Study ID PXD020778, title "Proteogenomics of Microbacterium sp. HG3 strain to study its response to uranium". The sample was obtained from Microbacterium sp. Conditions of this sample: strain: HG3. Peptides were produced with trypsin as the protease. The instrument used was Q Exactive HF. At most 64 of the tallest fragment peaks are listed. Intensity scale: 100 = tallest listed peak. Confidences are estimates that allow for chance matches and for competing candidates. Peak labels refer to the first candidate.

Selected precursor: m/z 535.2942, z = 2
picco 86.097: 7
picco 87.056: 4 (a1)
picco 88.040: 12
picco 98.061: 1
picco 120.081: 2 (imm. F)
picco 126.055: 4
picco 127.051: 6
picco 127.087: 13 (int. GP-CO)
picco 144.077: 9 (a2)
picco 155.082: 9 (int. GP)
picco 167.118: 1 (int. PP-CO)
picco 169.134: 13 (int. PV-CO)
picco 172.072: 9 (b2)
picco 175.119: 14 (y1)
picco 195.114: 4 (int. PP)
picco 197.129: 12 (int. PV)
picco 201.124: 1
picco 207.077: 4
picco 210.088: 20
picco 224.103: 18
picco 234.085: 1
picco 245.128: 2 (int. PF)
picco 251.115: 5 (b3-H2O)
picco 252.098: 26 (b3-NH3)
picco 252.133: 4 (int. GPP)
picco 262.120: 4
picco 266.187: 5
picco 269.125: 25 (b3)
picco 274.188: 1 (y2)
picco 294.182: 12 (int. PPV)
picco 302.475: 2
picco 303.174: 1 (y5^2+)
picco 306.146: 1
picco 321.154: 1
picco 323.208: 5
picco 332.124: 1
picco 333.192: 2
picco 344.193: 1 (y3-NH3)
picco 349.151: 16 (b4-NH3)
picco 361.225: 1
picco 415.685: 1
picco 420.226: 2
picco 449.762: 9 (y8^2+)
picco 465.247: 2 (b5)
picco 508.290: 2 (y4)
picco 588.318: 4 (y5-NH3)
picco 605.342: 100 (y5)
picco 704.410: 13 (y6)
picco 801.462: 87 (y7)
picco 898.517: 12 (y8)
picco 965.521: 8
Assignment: NGPPVPFSVR
Assignment confidence: high
Calculated mass: 1068.5716 Da
Precursor mass error: +2.1 ppm
Explained intensity: 79%
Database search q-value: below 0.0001
Measured neutral mass: 1068.574 Da